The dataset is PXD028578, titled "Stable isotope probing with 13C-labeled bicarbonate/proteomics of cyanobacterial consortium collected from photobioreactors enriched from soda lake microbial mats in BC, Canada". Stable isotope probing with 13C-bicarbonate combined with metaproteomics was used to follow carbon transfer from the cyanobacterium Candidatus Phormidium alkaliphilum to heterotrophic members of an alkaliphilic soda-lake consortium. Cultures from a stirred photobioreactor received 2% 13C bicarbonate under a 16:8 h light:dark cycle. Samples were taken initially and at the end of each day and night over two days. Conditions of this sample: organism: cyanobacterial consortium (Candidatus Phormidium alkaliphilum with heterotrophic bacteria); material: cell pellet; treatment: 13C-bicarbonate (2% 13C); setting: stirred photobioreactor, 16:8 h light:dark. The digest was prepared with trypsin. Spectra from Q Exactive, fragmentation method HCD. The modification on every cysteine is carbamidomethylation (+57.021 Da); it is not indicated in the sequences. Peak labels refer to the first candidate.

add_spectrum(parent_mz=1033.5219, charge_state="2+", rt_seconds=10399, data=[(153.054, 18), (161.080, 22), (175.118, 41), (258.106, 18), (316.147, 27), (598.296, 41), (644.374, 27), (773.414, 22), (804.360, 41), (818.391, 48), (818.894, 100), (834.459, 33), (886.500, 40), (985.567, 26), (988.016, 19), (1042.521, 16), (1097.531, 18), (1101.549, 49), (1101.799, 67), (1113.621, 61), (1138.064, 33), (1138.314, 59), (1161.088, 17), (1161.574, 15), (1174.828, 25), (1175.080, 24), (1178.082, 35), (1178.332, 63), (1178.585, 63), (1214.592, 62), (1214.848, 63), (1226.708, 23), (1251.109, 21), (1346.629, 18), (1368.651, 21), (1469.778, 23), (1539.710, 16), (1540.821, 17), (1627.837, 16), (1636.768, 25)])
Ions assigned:
175.12 → y1
644.37 → y6
773.41 → y7
886.50 → y8
985.57 → y9
1113.62 → y10
1226.71 → y11
1469.78 → y13
1540.82 → y14
1627.84 → y15
258.11 → b3-H2O
Best candidate: TSSYSADQIQVLEGLEAVR
Estimated confidence: 99%
Elemental formula: C88H144N24O33; Mass error: -1.7 ppm; Matched intensity: 23%; Cleavages seen: 10 of 18; Neutral mass: 2065.029 Da